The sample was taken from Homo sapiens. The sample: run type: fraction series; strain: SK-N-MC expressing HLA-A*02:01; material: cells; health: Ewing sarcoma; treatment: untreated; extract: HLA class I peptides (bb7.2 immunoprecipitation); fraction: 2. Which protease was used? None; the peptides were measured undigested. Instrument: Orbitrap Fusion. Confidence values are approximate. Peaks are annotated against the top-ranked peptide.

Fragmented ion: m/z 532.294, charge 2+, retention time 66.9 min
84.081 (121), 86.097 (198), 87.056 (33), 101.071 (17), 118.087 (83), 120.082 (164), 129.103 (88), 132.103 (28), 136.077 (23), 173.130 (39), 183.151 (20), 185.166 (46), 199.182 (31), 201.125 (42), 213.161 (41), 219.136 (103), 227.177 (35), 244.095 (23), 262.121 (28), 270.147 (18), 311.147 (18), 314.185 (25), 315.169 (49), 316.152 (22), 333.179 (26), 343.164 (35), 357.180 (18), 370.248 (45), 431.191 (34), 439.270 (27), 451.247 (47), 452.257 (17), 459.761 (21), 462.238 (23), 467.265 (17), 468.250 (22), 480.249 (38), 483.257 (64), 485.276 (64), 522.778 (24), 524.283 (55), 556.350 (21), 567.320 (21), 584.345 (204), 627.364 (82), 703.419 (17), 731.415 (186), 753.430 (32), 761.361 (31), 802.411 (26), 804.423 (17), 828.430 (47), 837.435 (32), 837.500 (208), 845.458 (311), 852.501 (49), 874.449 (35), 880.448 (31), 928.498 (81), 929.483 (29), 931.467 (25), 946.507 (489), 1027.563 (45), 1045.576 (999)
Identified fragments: y1+ +V (118.087), y2+ +T (219.136), y3+ +N (333.179), y4+ +F (480.249), b3+ +KLQ (370.248), b4+ +D (485.276), b5+ +V (584.345), b6+ +F (731.415), b7+ +N (845.458), b8+ +T (946.507), y2-H2O+ (201.125), y3-H2O+ (315.169), y3-NH3+ (316.152), y4-H2O+ (462.238), b4-H2O+ (467.265), b4-NH3+ (468.250), b5-NH3+ (567.320), b7-NH3+ (828.430), b8-H2O+ (928.498), b8-NH3+ (929.483), a5+ (556.350), a6+ (703.419), int(QD) (244.095), int(FN) (262.121), int(QDV) (343.164), int(LQD) (357.180), imm(K-NH3) (84.081), imm(L/I) (86.097), imm(N) (87.056), imm(Q) (101.071), imm(F) (120.082)
Sequence: KLQDVFNTV
How sure: 99%
PTMs: none; Elemental formula: C48H78N12O15; Bond coverage: 6 of 8; Protein: Dynamin-1-like protein (DNM1L, O00429); Location: 10-18; Organism: Homo sapiens; Neutral mass: 1062.573 Da; Order not shown by the fragments: K1-Q3